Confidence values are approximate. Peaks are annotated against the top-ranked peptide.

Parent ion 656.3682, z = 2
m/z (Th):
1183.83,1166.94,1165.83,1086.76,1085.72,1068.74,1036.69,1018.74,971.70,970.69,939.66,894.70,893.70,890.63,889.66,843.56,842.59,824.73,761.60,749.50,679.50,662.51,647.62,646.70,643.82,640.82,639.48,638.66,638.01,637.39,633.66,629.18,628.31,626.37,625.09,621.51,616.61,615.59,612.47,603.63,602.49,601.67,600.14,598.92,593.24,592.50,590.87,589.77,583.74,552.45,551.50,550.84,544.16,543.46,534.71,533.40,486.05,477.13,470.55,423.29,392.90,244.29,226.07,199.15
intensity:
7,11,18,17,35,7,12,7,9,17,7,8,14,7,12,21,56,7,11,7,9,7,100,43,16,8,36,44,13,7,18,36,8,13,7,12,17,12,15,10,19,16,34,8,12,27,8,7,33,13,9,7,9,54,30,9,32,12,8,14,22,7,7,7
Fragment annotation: 423.29 is y3, 470.55 is b4, 486.05 is y7++, 533.40 is y4-H2O, 543.46 is y8++, 551.50 is y4, 583.74 is b9++, 600.14 is y9++, 647.62 is precursor-H2O++, 662.51 is y5-NH3, 679.50 is y5, 761.60 is b6, 842.59 is y6, 843.56 is y6 13C, 889.66 is b7, 890.63 is b7 13C, 970.69 is y7, 971.70 is y7 13C, 1018.74 is b8-H2O, 1036.69 is b8, 1068.74 is y8-NH3, 1085.72 is y8, 1086.76 is y8 13C, 1165.83 is b9, 1166.94 is b9 13C
First choice: LIDKYQKFEK 99%
Modified residues: none | Monoisotopic mass: 1310.7234 Da | Share of listed intensity explained: 49% | From protein: SCY1-like protein 2 (Scyl2, Q8CFE4) | Position in protein: 70-79 | Precursor neutral mass: 1310.722 Da | Residues whose order the peaks leave open: none

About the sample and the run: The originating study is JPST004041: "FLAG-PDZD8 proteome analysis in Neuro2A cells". Sampled organism(s): Mus musculus. Anti-FLAG immunopurification from whole cell extracts, SDS-PAGE with silver staining, shotgun LC-MS/MS on an LTQ Orbitrap. Sample details: strain: Neuro2A; material: cells; extract: anti-FLAG immunoprecipitate, SDS-PAGE. Protease used: trypsin. MS used: LTQ Orbitrap. Fragment masses are of low resolution, good to about 0.5 m/z.